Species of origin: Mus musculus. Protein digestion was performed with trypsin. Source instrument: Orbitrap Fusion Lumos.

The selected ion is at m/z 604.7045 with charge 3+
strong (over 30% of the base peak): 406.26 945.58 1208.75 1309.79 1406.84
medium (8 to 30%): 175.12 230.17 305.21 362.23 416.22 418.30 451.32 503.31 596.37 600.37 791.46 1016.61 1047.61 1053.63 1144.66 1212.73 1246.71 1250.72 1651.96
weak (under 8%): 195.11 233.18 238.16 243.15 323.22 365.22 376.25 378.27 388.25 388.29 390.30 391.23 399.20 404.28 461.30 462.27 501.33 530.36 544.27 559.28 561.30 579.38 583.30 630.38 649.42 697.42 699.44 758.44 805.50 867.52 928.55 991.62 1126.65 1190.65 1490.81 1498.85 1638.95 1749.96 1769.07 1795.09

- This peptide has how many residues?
  It contains 12 residues.

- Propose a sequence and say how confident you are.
  (tmtpro)-TPPPVAPK(tmtpro)PGSR (almost certain)

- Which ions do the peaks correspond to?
  175.12 (y(1) +R), 416.22 (y(4) +PGS), 945.58 (y(6) +PK(tmtpro)), 1016.61 (y(7) +A), 1212.73 (y(9) +PV), 1309.79 (y(10) +P), 1406.84 (y(11) +P), 406.26 (b(1) +(tmtpro)-T), 503.31 (b(2) +P), 600.37 (b(3) +P), 697.42 (b(4) +P), 867.52 (b(6) +VA), 399.20 (y(4)-NH3), 928.55 (y(6)-NH3), 378.27 (a(1)), 195.11 (int PP), 365.22 (int PPVA), 391.23 (int PPPV), 462.27 (int PPPVA), 530.36 (int PK(tmtpro)), 305.21 (cleaved tag)

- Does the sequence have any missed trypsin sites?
  Missed cleavages: none.

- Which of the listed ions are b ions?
  b1, b2, b3, b4 and b6.

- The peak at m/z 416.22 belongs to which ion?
  At m/z 416.22 the ion is y(4), which denotes the last 4 residues (PGSR), charge 1+.

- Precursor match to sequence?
  The calculated value is m/z 604.7044, and the resulting error is +0.1 ppm.